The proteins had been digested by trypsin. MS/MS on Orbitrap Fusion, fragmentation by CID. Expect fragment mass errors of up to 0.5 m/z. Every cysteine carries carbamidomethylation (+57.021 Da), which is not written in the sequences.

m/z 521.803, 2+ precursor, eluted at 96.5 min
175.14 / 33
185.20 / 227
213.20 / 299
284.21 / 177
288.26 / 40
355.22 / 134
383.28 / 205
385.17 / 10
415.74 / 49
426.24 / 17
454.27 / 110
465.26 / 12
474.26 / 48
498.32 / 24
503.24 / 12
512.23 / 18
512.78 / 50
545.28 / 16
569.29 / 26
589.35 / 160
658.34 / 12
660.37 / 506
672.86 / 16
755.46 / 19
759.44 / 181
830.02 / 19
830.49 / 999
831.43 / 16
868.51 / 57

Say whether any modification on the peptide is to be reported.
No reportable modification.

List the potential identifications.
  LVAVADWLR (99%)

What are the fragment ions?
175.14 [y1]; 185.20 [a2]; 213.20 [b2]; 284.21 [b3]; 288.26 [y2]; 355.22 [a4]; 383.28 [b4]; 415.74 [y7^2]; 454.27 [b5]; 474.26 [y3]; 512.78 [precursor-H2O^2]; 569.29 [b6]; 589.35 [y4]; 660.37 [y5]; 755.46 [b7]; 759.44 [y6]; 830.49 [y7]; 831.43 [y7 M+1]; 868.51 [b8]

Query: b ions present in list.
b2, b3, b4, b5, b6, b7 and b8.